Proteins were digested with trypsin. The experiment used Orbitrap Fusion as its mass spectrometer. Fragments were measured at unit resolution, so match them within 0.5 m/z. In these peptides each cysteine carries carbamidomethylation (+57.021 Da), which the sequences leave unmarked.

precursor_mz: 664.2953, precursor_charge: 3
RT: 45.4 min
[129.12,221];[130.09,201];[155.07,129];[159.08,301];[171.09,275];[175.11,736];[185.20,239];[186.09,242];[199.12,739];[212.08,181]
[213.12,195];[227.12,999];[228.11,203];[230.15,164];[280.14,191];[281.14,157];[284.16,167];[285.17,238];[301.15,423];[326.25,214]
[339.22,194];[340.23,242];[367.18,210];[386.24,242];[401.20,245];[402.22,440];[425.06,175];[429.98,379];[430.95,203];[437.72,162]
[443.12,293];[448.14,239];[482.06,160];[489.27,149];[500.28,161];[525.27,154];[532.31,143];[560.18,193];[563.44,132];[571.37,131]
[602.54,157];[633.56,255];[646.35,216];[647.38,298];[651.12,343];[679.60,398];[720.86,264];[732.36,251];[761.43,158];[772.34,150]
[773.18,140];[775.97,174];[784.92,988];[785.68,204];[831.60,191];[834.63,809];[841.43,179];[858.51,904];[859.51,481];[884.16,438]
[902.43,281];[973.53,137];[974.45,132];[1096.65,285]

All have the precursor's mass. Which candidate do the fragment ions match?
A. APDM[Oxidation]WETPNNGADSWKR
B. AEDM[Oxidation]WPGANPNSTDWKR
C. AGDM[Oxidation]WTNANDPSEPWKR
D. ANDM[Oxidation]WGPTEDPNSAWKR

Best fit: D
The b and y ion matches total 4 for A, 2 for B, 3 for C and 16 for D.

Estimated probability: 99%
What each peak is:
  175.11 y1
  489.27 y3
  647.38 y5
  761.43 y6
  858.51 y7
  429.98 y7++
  973.53 y8
  602.54 y10++
  402.22 y10+++
  651.12 y11++
  679.60 y12++
  772.34 y13++
  186.09 b2
  301.15 b3
  448.14 b4
  285.17 y2-H2O
  841.43 y7-NH3
  159.08 W immonium
  859.51 y7 M+1